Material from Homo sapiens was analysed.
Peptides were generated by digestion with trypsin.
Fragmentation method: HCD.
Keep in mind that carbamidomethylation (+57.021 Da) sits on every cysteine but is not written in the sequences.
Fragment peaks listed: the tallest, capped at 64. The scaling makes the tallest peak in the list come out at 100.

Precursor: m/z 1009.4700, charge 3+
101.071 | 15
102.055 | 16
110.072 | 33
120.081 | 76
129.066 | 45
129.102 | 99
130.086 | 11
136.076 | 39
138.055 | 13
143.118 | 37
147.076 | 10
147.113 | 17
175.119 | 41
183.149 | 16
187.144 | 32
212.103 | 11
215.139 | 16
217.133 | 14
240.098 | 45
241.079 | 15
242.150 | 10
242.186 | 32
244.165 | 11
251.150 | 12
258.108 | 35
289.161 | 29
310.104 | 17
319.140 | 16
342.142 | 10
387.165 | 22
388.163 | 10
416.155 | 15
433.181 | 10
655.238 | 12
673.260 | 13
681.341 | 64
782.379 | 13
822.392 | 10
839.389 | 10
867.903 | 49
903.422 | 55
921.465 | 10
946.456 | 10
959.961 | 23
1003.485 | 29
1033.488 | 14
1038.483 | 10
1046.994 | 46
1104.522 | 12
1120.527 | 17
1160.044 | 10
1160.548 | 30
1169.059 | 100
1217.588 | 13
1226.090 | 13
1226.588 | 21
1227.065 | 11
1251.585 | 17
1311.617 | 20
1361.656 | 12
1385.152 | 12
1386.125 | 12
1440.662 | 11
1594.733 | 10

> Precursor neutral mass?
3025.388 Da [(m/z − 1.00728) × 3].

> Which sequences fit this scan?
EQFGNNPFSSLAGNSDSSSSQPLRTENR - almost certain

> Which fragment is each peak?
1169.059: y22 2+ | 120.081: immonium F | 681.341: y12 2+ | 903.422: y17 2+ | 867.903: y16 2+ | 1046.994: y20 2+ | 129.066: int. AG | 240.098: b2-H2O | 175.119: y1 | 258.108: b2 | 1160.548: y22-NH3 2+ | 1003.485: y19 2+ | 289.161: y2 | 959.961: y18 2+ | 387.165: b3-H2O | 1226.588: y23 2+ iso1 | 1311.617: y25 2+ | 1120.527: y21 2+ | 319.140: int. FGN | 102.055: a1 | 101.071: immonium Q | 241.079: b2-NH3 | 782.379: y14 2+ | 673.260: b6-NH3 | 1226.090: y23 2+ | 1385.152: y26 2+ | 1440.662: y27-NH3 2+ | 212.103: int. NP | 242.150: int. LAG | 1038.483: y20-NH3 2+ | 839.389: y15 2+ | 433.181: int. FGNN | 1160.044: y22-H2O 2+

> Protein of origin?
Ubiquilin-4 (UBQLN4, Q9NRR5), residues 299 to 326.

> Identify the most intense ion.
The ion y22 2+ gives the peak at m/z 1169.059; it corresponds to the last 22 residues (PFSSLAGNSDSSSSQPLRTENR), charge 2+.

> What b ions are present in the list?
b2.